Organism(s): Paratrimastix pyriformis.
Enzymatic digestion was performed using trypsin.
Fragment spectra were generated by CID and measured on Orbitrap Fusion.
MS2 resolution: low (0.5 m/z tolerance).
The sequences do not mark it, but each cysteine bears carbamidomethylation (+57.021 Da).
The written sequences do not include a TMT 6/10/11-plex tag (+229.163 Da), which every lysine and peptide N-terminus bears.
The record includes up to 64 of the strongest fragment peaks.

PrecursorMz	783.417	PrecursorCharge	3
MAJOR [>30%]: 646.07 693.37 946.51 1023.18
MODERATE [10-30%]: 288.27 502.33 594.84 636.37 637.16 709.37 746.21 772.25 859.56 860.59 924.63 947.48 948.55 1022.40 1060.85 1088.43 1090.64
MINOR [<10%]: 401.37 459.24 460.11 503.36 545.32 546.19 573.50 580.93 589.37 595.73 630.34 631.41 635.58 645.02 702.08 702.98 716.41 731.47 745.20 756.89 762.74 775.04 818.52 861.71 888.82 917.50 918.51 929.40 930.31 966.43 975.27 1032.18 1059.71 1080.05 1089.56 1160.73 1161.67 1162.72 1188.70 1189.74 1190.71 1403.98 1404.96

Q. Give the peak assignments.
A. 288.27 [y2], 401.37 [y3], 502.33 [y4], 503.36 [y4 13C], 545.32 [b8(2+)], 573.50 [y5], 580.93 [y11(2+)], 589.37 [b3], 594.84 [b9(2+)], 636.37 [b10-H2O(2+)], 693.37 [b11-H2O(2+)], 702.08 [b11(2+)], 716.41 [y14(2+)], 756.89 [y15-H2O(2+)], 818.52 [b5], 859.56 [y8], 917.50 [b6], 946.51 [y9], 1059.71 [y10], 1160.73 [y11], 1188.70 [b9]

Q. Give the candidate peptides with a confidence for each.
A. M(ox)IVDNVGDVTISNDGATILR (very strong)

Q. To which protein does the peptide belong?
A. T-complex protein 1 subunit alpha (PAPYR_5916, A0ABQ8UGI0), residues 429 to 448.

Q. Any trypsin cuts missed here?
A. Zero.

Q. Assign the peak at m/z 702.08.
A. The peak at m/z 702.08 is assigned to b11(2+), which represents the first 11 residues (MIVDNVGDVTI), charge 2+.